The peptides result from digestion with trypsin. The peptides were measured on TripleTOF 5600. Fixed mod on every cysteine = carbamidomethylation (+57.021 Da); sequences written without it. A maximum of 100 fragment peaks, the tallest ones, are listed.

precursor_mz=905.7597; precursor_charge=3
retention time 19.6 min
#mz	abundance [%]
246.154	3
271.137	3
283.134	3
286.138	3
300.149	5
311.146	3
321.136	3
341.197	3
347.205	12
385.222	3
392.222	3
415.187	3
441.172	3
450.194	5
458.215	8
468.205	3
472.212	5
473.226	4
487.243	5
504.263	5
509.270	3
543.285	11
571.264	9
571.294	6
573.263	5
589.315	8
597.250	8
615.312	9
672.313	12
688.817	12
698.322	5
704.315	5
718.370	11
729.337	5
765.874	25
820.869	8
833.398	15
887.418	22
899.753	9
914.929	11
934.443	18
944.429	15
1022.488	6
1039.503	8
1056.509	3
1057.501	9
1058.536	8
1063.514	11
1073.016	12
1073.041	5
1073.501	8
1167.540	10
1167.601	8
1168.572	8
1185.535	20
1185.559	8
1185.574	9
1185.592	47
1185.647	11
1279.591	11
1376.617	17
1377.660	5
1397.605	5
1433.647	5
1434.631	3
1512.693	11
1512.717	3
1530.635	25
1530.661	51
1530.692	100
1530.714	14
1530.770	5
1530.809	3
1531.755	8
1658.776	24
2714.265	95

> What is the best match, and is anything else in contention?
ADIDGVTGSAGLQPGPSEETDEELTAR, 99%

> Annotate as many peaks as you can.
246.154 (y2), 347.205 (y3), 718.370 (y6), 833.398 (y7), 934.443 (y8), 1376.617 (y12), 688.817 (y12(2+)), 1433.647 (y13), 1530.692 (y14), 1658.776 (y15), 914.929 (y17(2+)), 1022.488 (y20(2+)), 1073.016 (y21(2+)), 415.187 (b4), 472.212 (b5), 571.264 (b6), 672.313 (b7), 729.337 (b8), 887.418 (b10), 944.429 (b11), 1057.501 (b12), 1185.574 (b13), 1512.693 (y14-H2O), 820.869 (y15-H2O(2+)), 1039.503 (b12-H2O), 899.753 (precursor-H2O(3+)), 286.138 (internal IDG), 468.205 (internal PGPSE), 473.226 (internal EELT), 597.250 (internal PGPSEE)

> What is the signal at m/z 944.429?
For m/z 944.429, the assignment is b11: the first 11 residues (ADIDGVTGSAG), charge 1+.

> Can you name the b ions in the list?
b4, b5, b6, b7, b8, b10, b11, b12 and b13.